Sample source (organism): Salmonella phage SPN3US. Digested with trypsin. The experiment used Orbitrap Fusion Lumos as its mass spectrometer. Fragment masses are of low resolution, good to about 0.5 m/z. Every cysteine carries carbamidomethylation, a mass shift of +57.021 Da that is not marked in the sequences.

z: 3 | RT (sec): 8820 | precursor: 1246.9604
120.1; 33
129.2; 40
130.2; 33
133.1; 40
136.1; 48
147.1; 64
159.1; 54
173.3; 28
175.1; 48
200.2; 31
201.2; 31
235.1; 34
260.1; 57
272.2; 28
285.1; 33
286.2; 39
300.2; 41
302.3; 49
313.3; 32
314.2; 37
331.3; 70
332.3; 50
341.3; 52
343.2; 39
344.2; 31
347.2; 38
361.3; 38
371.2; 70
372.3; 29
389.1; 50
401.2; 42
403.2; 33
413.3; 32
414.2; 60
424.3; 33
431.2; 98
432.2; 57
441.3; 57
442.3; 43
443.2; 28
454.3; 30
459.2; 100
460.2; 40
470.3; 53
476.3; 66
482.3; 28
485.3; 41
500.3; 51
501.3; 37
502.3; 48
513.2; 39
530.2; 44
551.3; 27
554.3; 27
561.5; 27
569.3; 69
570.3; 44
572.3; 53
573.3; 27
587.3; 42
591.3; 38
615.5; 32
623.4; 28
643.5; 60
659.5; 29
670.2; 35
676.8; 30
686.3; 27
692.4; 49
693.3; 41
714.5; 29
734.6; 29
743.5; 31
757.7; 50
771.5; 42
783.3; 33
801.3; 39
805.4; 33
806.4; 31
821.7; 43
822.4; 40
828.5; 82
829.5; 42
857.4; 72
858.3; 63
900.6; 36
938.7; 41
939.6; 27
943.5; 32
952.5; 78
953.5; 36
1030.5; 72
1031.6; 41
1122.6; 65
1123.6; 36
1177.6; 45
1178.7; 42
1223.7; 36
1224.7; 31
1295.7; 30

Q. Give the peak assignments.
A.
147.1	y1+ +K
260.1	y2+ +L
331.3	y3+ +A
459.2	y4+ +Q
572.3	y5+ +L
643.5	y6+ +A
771.5	y7+ +Q
828.5	y8+ +G
943.5	y9+ +D
1030.5	y10+ +S
1177.6	y11+ +F
857.4	b17++
554.3	y5-H2O+
551.3	a5+
120.1	imm(F)
136.1	imm(Y)
460.2	y4+ isotope
829.5	y8+ isotope
1031.6	y10+ isotope
1178.7	y11+ isotope

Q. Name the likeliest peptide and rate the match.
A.
1. SLCAFGGLDAVTHALEAYVSVLASEFSDGQALQALK, probability 0.99

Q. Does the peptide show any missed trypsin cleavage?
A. Zero missed sites.

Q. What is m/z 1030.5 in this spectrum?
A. For m/z 1030.5, the assignment is y10+: the last 10 residues (SDGQALQALK), charge 1+.

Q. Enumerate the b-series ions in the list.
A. b17.